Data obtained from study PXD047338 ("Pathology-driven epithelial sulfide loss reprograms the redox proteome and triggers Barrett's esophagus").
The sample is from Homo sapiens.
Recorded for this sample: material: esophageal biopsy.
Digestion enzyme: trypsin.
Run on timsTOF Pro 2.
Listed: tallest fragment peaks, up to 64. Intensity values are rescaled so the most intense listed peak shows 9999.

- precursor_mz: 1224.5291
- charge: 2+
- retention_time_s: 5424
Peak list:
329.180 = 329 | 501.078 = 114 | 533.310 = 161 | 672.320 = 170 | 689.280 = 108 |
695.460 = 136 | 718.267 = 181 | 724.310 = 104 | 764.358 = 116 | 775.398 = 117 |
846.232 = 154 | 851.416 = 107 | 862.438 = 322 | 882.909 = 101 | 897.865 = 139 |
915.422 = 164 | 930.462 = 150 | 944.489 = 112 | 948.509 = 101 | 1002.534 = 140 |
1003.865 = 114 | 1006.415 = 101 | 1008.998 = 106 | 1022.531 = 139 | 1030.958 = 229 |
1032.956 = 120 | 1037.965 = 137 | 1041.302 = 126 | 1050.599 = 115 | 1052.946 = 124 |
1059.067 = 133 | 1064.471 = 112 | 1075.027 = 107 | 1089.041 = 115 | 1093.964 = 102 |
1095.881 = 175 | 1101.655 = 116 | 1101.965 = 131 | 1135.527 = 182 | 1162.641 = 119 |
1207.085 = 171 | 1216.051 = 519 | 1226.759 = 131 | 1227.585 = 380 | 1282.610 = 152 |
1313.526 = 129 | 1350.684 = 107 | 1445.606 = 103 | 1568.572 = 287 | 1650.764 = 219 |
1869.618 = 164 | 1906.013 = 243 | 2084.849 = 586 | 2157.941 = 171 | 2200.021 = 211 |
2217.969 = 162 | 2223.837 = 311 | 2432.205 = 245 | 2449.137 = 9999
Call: TQVIDDESDYFASDSNQWLSK
Conf.: 90%
Also possible: none
Mods: none
Elemental formula: C106H154N26O41
Monoisotopic mass: 2447.0765 Da
Mass error: -13.4 ppm
Bond coverage: 7 of 20
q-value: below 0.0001
Protein: Activating signal cointegrator 1 (TRIP4, Q15650)
Residues: 280-300
Taxon: Homo sapiens
Precursor neutral mass: 2447.044 Da
Residues the ladder does not order: T1-V3, I4-D6, E7-Y10, A12-D14, N16-Q17, W18-K21
What each peak is:
2084.849 b18-NH3
1216.051 precursor-NH3 2+
329.180 b3
862.438 y7
1135.527 y10
672.320 b6
533.310 y4
1282.610 y11
775.398 y6